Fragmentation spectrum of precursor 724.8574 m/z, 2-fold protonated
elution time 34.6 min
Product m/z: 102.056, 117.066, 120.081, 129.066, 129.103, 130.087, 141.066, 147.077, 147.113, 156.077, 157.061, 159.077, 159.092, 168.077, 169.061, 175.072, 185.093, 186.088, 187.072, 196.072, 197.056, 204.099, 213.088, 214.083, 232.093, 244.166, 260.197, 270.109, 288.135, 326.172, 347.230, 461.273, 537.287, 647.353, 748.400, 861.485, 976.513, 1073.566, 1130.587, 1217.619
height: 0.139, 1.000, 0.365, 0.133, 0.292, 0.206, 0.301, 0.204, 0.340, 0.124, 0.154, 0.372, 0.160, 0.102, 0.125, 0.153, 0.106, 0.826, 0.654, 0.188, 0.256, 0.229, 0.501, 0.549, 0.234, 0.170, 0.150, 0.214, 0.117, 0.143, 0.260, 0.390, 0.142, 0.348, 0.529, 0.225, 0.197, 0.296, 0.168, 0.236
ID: [Carbamidomethyl]-SSSGPDLTWNSLK
P(correct): 65%
Competing matches: none in contention
Labelled peaks: 117.066 a1, 129.103 y1-H2O, 130.087 y1-NH3, 147.077 int. SS-CO, 147.113 y1, 157.061 int. SS-H2O, 159.092 immonium W, 175.072 int. SS, 185.093 int. PD-CO, 204.099 a2, 213.088 int. PD, 214.083 b2-H2O, 232.093 b2, 260.197 y2, 270.109 int. GPD, 288.135 int. TW, 326.172 int. PDL, 347.230 y3, 461.273 y4, 537.287 y9 2+, 647.353 y5, 748.400 y6, 861.485 y7, 976.513 y8, 1073.566 y9, 1130.587 y10, 1217.619 y11

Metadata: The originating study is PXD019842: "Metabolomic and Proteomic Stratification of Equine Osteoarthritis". Organism(s): Equus caballus. Experimental condition: material: synovial fluid; extract: native (no depletion). Peptides were produced with trypsin as the protease. Instrument used: Q Exactive.